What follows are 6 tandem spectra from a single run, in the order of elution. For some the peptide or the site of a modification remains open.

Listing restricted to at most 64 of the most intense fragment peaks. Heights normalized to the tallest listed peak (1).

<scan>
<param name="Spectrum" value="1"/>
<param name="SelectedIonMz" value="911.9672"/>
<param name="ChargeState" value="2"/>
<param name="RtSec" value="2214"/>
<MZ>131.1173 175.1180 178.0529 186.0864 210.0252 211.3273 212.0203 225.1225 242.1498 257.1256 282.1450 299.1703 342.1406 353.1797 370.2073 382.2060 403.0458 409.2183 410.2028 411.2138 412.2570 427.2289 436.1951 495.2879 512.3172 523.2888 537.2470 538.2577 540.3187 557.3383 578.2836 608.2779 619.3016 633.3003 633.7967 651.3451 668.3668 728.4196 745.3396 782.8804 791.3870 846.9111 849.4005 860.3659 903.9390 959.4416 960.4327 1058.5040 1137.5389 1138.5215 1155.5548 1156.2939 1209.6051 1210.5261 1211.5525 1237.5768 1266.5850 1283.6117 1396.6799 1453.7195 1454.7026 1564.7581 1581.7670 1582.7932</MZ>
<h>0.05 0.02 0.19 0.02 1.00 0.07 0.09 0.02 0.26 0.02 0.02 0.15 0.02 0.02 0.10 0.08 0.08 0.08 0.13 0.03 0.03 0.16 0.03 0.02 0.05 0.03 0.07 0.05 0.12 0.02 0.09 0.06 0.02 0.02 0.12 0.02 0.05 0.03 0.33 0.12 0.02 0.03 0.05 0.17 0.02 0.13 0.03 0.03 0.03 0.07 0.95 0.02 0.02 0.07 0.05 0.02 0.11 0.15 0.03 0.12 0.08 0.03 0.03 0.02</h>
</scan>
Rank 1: LQQGLQPVVDHATC[Propionamide]SR (confidence 0.75)
Explained peaks: 175.1180 y1+, 186.0864 internal-QG, 225.1225 b2-NH3+, 242.1498 b2+, 257.1256 internal-QQ, 299.1703 internal-QGL, 353.1797 b3-NH3+, 370.2073 b3+, 409.2183 b4-H2O+, 410.2028 b4-NH3+, 427.2289 b4+, 436.1951 y3+, 512.3172 a5+, 523.2888 b5-NH3+, 537.2470 y4+, 540.3187 b5+, 578.2836 y10++, 608.2779 y5+, 633.3003 y11-H2O++, 633.7967 y11-NH3++, 651.3451 b6-NH3+, 668.3668 b6+, 745.3396 y6+, 782.8804 y14-NH3++, 791.3870 y14++, 846.9111 y15-NH3++, 860.3659 y7+, 959.4416 y8+, 1058.5040 y9+, 1137.5389 y10-H2O+, 1138.5215 y10-NH3+, 1155.5548 y10+, 1266.5850 y11-NH3+, 1283.6117 y11+, 1396.6799 y12+, 1453.7195 y13+, 1564.7581 y14-NH3+, 1581.7670 y14+

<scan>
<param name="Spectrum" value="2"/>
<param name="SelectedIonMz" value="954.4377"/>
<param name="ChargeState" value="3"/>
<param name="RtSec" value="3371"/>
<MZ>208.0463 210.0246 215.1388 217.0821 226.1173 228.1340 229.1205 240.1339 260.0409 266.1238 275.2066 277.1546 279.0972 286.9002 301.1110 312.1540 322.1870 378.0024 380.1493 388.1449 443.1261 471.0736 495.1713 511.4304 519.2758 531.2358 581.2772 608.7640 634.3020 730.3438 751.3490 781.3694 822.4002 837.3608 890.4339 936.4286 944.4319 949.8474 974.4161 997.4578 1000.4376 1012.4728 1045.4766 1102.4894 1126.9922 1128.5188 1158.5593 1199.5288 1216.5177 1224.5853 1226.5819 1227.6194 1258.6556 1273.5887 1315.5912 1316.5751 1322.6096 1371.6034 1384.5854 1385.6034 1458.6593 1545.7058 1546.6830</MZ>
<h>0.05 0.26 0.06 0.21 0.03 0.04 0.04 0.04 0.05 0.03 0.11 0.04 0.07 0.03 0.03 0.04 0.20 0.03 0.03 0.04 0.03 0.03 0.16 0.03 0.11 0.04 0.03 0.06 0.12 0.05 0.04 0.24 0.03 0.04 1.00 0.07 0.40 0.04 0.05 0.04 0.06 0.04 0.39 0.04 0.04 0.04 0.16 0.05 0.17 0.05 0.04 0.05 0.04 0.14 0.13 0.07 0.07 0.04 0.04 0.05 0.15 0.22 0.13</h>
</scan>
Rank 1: TDYDLTQHQNVSGQDLTYFDDEKK via the M+1 peak (confidence 0.99)
Modifications: none | Chemical formula: C123H182N32O47 | Monoisotopic mass: 2859.2835 Da | Share of listed intensity explained: 54%
Explained peaks: 215.1388 internal-LT, 217.0821 b2+, 266.1238 internal-QH, 275.2066 y2+, 279.0972 internal-DY, 301.1110 internal-GQD, 380.1493 b3+, 388.1449 internal-SGQD, 495.1713 b4+, 519.2758 y4+, 608.7640 b10++, 634.3020 y5+, 781.3694 y6+, 837.3608 b7+, 944.4319 y7+, 974.4161 b8+, 1012.4728 y17++, 1045.4766 y8+, 1102.4894 b9+, 1158.5593 y9+, 1216.5177 b10+, 1273.5887 y10+, 1315.5912 b11+, 1322.6096 y22++, 1371.6034 y23-NH3++, 1385.6034 b12-NH3+, 1458.6593 y12+, 1545.7058 y13+

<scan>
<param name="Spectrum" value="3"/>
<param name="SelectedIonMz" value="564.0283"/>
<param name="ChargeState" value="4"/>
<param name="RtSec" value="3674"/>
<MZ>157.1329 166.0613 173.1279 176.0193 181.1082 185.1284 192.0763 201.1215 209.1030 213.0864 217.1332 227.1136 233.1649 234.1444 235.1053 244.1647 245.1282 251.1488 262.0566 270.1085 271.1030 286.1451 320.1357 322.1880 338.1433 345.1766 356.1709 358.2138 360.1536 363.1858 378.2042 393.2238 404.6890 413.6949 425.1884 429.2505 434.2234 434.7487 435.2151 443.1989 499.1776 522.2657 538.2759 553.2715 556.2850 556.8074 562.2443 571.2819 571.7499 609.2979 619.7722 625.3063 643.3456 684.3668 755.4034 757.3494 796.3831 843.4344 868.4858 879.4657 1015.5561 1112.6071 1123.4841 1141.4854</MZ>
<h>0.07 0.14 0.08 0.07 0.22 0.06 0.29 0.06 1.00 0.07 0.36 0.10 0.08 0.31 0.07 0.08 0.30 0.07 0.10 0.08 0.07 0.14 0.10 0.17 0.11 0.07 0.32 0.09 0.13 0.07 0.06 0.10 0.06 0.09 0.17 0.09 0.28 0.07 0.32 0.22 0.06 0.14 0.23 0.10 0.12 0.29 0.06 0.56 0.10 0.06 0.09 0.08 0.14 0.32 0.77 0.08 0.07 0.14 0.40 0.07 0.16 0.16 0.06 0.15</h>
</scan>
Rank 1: unidentified

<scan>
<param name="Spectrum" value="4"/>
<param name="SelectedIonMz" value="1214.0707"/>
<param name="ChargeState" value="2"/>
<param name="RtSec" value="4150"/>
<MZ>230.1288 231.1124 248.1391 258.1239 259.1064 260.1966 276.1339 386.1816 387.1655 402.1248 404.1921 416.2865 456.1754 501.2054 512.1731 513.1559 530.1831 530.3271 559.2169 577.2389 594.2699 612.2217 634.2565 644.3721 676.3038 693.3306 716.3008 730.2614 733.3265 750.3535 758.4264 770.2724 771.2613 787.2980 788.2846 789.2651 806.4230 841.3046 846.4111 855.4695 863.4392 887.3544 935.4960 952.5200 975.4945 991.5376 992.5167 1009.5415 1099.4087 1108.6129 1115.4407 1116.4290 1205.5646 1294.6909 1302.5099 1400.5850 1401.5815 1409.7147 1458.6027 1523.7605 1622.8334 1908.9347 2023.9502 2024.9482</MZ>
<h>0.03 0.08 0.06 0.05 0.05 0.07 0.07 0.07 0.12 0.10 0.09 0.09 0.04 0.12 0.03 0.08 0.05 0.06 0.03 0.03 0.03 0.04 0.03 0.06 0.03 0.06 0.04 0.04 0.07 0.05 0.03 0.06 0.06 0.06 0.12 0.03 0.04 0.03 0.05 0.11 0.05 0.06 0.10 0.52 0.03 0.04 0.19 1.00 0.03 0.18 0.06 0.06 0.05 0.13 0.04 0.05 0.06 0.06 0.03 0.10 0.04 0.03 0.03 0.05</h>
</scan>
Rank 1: QFQN[Deamidated]GNDVNDWVGPPNNNGVIK (confidence 0.95)
Modifications: deamidation on N4 | Chemical formula: C105H155N31O36 | Monoisotopic mass: 2426.1251 Da | Share of listed intensity explained: 78%
Explained peaks: 248.1391 a2+, 258.1239 b2-H2O+, 259.1064 b2-NH3+, 260.1966 y2+, 276.1339 b2+, 386.1816 b3-H2O+, 387.1655 b3-NH3+, 402.1248 internal-N[Deamidated]GND, 404.1921 b3+, 416.2865 y4+, 501.2054 b4-H2O+, 530.3271 y5+, 559.2169 b5-NH3+, 644.3721 y6+, 787.2980 b7-H2O+, 788.2846 b7-NH3+, 855.4695 y8+, 887.3544 b8-NH3+, 935.4960 y9-NH3+, 952.5200 y9+, 992.5167 y10-NH3+, 1009.5415 y10+, 1108.6129 y11+, 1115.4407 b10-H2O+, 1116.4290 b10-NH3+, 1205.5646 p-NH3++, 1294.6909 y12+, 1302.5099 b11-NH3+, 1400.5850 b12-H2O+, 1401.5815 b12-NH3+, 1409.7147 y13+, 1458.6027 b13-NH3+, 1523.7605 y14+, 1622.8334 y15+, 1908.9347 y18+, 2023.9502 y19+, 2024.9482 y19+ M+1

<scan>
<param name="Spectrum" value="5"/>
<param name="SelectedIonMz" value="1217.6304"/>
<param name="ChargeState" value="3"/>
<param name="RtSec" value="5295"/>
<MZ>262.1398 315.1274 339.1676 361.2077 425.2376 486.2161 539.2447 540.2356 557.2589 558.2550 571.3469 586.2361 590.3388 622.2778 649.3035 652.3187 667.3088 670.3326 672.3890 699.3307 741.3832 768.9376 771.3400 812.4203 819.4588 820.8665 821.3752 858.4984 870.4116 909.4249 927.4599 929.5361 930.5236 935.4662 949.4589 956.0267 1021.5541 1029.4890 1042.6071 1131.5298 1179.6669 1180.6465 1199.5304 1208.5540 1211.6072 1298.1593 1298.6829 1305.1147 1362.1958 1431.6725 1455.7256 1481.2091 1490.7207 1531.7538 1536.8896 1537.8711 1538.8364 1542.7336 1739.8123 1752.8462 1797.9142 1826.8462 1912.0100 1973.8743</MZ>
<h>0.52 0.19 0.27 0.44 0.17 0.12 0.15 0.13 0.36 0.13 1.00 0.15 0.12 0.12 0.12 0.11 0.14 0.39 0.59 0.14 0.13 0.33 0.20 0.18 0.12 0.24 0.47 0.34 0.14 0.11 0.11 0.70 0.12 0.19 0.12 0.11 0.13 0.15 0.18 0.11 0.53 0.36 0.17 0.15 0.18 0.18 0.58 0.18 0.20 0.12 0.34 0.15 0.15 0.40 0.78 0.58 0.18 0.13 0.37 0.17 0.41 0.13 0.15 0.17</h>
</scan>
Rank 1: ELNEALAADKPNC[Carbamidomethyl]DVVIC[Carbamidomethyl]TPFIHLASVTPIVDK via the M+1 peak (confidence 0.99)
Modifications: carbamidomethylation on C13 and carbamidomethylation on C18 | Chemical formula: C161H261N41O51S2 | Monoisotopic mass: 3648.8532 Da | Share of listed intensity explained: 69%
Explained peaks: 262.1398 y2+, 315.1274 internal-NEA, 339.1676 b3-H2O+, 361.2077 y3+, 425.2376 internal-PIVD, 486.2161 b4+, 539.2447 b5-H2O+, 540.2356 b5-NH3+, 557.2589 b5+, 571.3469 y5+, 590.3388 y11++, 652.3187 b6-H2O+, 670.3326 b6+, 672.3890 y6+, 741.3832 b7+, 768.9376 y14++, 771.3400 b14++, 812.4203 b8+, 819.4588 y15++, 820.8665 b15++, 821.3752 b15++ M+1, 858.4984 y8+, 870.4116 b16++, 909.4249 b9-H2O+, 927.4599 b9+, 929.5361 y9+, 956.0267 y17++, 1042.6071 y10+, 1179.6669 y11+, 1211.6072 p-NH3+++, 1298.1593 y23++, 1362.1958 y24++, 1431.6725 b26-NH3++, 1481.2091 b27-NH3++, 1531.7538 b28-NH3++, 1536.8896 y14+, 1739.8123 b16+, 1797.9142 y16+

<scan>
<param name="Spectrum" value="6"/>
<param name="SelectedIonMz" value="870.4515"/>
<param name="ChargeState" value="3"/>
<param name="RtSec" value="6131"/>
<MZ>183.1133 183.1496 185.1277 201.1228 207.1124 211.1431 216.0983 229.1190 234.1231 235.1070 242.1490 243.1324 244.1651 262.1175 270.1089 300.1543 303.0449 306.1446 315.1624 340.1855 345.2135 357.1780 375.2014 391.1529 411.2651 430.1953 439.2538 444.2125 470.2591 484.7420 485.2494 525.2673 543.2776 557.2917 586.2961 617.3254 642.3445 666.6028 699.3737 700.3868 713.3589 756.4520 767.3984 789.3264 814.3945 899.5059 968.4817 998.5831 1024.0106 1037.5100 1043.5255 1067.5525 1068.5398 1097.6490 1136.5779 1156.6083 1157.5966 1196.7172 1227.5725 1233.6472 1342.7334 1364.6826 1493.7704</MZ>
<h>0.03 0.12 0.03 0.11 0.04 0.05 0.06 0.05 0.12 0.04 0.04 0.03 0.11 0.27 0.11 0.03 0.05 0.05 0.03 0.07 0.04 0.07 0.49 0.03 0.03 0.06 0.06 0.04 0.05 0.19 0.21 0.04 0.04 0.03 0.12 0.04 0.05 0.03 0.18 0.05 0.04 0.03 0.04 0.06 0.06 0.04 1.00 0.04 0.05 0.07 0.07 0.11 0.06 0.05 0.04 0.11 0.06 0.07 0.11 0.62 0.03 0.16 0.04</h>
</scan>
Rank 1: SLPIEVTNGTLEGDIVPGDITFYR via the M+3 peak (confidence 0.45); SLPIEVTN[Deamidated]GTLEGDIVPGDITFYR via the M+2 peak (confidence 0.45)
Deamidation and a 13C precursor both add about 1 Da.
Explained peaks (top candidate): 183.1133 b2-H2O+, 201.1228 b2+, 243.1324 y3++, 270.1089 internal-PGD, 300.1543 internal-LEG, 340.1855 internal-PIE, 411.2651 b4+, 439.2538 internal-PIEV, 484.7420 y8++, 485.2494 y3+, 525.2673 y9-H2O++, 586.2961 y4+, 699.3737 y5+, 814.3945 y6+, 968.4817 y8+, 1067.5525 y9+

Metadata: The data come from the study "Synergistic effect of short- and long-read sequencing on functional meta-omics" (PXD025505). The study compares short-read, long-read and hybrid metagenomic assemblies for gene and protein prediction. For one human fecal sample from a healthy volunteer, metatranscriptomic and metaproteomic data were used to check the metagenome-based protein predictions. The single metaproteomic run is searched against the predicted protein databases. Conditions of this sample: organism: human gut metagenome; material: feces; clinical group: healthy; extract: protein fraction from sequential DNA/RNA/protein extraction, in-gel tryptic digest. For digestion, trypsin was used. Mass spectrometer: Q Exactive HF.